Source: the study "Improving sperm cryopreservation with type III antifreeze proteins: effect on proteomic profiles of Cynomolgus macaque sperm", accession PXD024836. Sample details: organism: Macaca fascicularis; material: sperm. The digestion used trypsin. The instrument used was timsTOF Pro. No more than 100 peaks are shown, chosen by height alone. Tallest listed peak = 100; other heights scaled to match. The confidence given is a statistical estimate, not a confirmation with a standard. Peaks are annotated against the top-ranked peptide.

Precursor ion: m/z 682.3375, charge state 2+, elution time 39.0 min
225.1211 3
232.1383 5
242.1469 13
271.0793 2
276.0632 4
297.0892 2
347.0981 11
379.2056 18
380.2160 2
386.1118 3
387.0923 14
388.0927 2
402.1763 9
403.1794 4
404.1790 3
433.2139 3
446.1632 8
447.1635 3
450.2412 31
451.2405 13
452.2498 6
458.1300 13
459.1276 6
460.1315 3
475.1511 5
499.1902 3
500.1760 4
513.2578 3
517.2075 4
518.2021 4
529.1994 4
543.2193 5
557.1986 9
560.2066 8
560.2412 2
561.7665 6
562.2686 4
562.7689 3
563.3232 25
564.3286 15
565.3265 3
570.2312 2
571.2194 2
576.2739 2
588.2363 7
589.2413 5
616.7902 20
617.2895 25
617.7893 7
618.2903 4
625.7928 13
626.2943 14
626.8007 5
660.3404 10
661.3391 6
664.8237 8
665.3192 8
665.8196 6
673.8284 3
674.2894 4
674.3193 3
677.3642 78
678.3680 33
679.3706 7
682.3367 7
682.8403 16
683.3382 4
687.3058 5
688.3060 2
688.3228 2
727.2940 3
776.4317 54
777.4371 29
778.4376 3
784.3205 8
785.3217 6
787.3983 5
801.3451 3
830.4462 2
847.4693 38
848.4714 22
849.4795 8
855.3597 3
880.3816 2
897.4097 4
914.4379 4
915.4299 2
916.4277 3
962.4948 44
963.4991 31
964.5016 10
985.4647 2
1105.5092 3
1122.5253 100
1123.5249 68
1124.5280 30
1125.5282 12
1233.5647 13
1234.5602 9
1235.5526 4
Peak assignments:
225.1211 b2-NH3
232.1383 y2
242.1469 b2
276.0632 int. C(cam)D
347.0981 int. C(cam)DA
379.2056 y3
402.1763 b3
403.1794 b3 13C
433.2139 y4-NH3
446.1632 int. C(cam)DAV
447.1635 int. C(cam)DAV 13C
450.2412 y4
451.2405 y4 13C
499.1902 b4-H2O
500.1760 b4-NH3
517.2075 b4
560.2412 a5
561.7665 y10^2
562.2686 y10^2 13C
562.7689 y10^2 13C2
563.3232 y5
564.3286 y5 13C
565.3265 y5 13C2
570.2312 b5-H2O
571.2194 b5-NH3
588.2363 b5
589.2413 b5 13C
616.7902 y11-H2O^2
617.2895 y11-H2O^2 13C
617.7893 y11-H2O^2 13C2
618.2903 y11-H2O^2 13C3
625.7928 y11^2
626.2943 y11^2 13C
626.8007 y11^2 13C2
660.3404 y6-NH3
661.3391 y6-NH3 13C
673.8284 precursor-NH3^2
677.3642 y6
678.3680 y6 13C
679.3706 y6 13C2
682.3367 precursor^2
687.3058 b6
688.3060 b6 13C
776.4317 y7
777.4371 y7 13C
778.4376 y7 13C2
784.3205 b7-NH3
785.3217 b7-NH3 13C
801.3451 b7
830.4462 y8-NH3
847.4693 y8
848.4714 y8 13C
849.4795 y8 13C2
897.4097 b8-NH3
914.4379 b8
962.4948 y9
963.4991 y9 13C
964.5016 y9 13C2
985.4647 b9
1105.5092 y10-NH3
1122.5253 y10
1123.5249 y10 13C
1124.5280 y10 13C2
1125.5282 y10 13C3
1233.5647 y11-NH3
1234.5602 y11-NH3 13C
Possible identities: {"LQC(cam)DAVNLAFGR": "99%"}
PTMs: carbamidomethylation on C3 | Elemental formula: C58H94N18O18S | Precursor error: -8.0 ppm | Intensity explained: 85% | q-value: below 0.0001 | Measured neutral mass: 1362.660 Da